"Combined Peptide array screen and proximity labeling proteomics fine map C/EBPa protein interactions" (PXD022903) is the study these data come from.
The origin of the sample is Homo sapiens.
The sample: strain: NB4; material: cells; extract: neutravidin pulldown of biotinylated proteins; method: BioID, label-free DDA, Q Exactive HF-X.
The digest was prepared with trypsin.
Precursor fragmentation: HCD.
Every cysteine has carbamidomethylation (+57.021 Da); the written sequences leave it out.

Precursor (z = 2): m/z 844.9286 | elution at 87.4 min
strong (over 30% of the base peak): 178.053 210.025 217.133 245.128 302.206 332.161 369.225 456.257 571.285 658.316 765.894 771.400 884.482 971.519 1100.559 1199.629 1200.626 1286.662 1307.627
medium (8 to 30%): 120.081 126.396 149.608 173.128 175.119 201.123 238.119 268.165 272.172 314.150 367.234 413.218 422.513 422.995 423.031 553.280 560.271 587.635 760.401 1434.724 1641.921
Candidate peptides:
- ASPFSVESLLSDSPPR: 99%
Calculated monoisotopic mass: 1687.8417 Da
Mass error: +0.6 ppm
Cleavages seen: 13 of 15
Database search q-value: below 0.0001
Organism: Homo sapiens
Measured neutral mass: 1687.843 Da
Order not shown by the fragments: A1-S2, P3-F4
Annotated peaks:
mz,ion
120.081,imm F
173.128,internal-SL-CO
175.119,y1
201.123,internal-SL
217.133,internal-PF-CO
238.119,b3-H2O
245.128,internal-PF
272.172,y2
314.150,internal-SPF-H2O
332.161,internal-SPF
369.225,y3
456.257,y4
560.271,internal-PFSVE
571.285,y5
658.316,y6
765.894,y14 2+
771.400,y7
884.482,y8
971.519,y9
1100.559,y10
1199.629,y11
1200.626,y11 isotope
1286.662,y12